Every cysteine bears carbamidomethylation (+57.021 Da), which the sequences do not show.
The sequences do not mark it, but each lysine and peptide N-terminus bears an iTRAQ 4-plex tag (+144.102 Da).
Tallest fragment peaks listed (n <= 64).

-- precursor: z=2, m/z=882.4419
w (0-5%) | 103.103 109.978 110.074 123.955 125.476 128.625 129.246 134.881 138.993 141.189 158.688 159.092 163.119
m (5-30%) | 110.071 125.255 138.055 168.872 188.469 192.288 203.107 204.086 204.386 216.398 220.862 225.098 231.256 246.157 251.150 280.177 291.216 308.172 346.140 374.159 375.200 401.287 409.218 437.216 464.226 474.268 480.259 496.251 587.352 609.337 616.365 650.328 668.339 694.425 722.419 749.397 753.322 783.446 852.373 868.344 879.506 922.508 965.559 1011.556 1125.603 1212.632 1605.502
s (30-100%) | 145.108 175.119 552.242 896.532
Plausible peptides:
1. YEDSNN(+0.98)LGTSHLLR	secure, 99%
Mods: deamidation on N6 | Calculated monoisotopic mass: 1762.8608 Da | Mass error: +4.8 ppm | Matched intensity: 56% | Cleavages seen: 9 of 13 | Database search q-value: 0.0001 | Protein: Cytochrome b-c1 complex subunit 2, mitochondrial (Uqcrc2, Q9DB77) | Measured neutral mass: 1762.869 Da
Explained peaks: 110.071 -> imm H | 145.108 -> cleaved tag | 175.119 -> y1 | 225.098 -> internal SH | 251.150 -> internal HL | 280.177 -> a1 | 308.172 -> b1 | 401.287 -> y3 | 409.218 -> a2 | 437.216 -> b2 | 552.242 -> b3 | 753.322 -> b5 | 783.446 -> y7 | 868.344 -> b6 | 879.506 -> y8-NH3 | 896.532 -> y8 | 1011.556 -> y9 | 1125.603 -> y10 | 1212.632 -> y11

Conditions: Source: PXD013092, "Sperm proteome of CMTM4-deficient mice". Sample origin: Mus musculus. Experimental condition: material: sperm; itraq mix: Cmtm4 knockout and wild type. Digestion was done with trypsin. Analysis was carried out on Q Exactive.